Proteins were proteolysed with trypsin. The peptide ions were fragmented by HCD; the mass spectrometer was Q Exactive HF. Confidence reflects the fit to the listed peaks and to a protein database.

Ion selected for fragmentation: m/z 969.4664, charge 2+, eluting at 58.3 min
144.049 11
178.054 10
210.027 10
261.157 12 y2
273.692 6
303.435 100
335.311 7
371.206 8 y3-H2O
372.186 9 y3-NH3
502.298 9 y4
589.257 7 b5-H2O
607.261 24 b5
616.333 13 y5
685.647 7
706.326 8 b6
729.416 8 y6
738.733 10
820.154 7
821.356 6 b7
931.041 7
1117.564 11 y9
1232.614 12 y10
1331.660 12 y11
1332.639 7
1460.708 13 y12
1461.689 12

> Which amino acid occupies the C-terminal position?
Lysine (K)

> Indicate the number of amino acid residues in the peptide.
A total of 16 residues.

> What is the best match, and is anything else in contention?
MSMKEVDEQMLNIQNK
Estimated confidence: 0.90

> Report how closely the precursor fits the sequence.
The deviation from the calculated m/z of 969.4601 is +6.5 ppm.

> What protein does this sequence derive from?
Tubulin beta chain (Dvir\GJ20466, B4LNW8), residues 321 to 336; number of other genes with the same peptide: 2.

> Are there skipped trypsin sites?
1 skipped, after K4.